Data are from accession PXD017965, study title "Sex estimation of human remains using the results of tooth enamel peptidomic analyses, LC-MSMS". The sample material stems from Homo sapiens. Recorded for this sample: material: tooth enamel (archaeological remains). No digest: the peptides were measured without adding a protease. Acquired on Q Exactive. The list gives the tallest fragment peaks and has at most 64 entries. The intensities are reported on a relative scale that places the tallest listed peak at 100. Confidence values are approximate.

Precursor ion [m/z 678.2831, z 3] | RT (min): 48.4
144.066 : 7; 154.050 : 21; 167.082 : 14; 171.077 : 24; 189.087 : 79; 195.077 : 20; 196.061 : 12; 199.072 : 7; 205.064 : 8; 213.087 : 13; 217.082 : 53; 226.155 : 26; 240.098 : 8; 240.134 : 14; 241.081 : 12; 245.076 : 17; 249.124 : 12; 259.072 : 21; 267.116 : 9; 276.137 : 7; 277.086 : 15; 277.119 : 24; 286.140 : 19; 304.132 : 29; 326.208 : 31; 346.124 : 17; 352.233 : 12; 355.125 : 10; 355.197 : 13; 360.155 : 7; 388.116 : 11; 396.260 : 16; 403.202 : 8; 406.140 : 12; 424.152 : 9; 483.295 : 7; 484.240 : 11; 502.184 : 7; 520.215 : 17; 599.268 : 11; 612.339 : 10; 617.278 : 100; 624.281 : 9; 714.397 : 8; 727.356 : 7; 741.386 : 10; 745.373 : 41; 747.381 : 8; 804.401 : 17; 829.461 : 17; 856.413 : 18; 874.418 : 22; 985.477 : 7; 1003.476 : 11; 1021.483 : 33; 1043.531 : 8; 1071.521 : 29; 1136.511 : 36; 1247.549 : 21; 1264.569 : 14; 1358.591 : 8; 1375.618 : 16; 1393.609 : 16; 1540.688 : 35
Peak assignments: {"617.278": "y5", "745.373": "y6", "874.418": "y7", "1021.483": "y8", "1136.511": "y9", "1264.569": "y10", "1393.609": "y11", "1540.688": "y12", "217.082": "b2", "346.124": "b3", "245.076": "y2-H2O", "599.268": "y5-H2O", "727.356": "y6-H2O", "856.413": "y7-H2O", "1003.476": "y8-H2O", "1247.549": "y10-NH3", "624.281": "y10-NH3^2", "199.072": "b2-H2O", "189.087": "a2", "226.155": "internal KP", "249.124": "internal FE-CO", "259.072": "internal EM[+15.9949]-H2O", "277.086": "internal EM[+15.9949]", "277.119": "internal FE", "355.197": "internal EKP", "406.140": "internal EM[+15.9949]F-H2O", "424.152": "internal EM[+15.9949]F", "483.295": "internal EKPK", "484.240": "internal PKEE"}
Candidates:
- SEEM[+15.9949]FEQDFEKPKEED (99%)
PTMs: oxidation on M4
Calculated monoisotopic mass: 2031.8255 Da
Precursor mass error: +1.0 ppm
Bonds covered: 10 of 15
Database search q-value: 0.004
Protein: Enamelin (ENAM, Q9NRM1)
Residues whose order the peaks leave open: S1-E2, P12-D16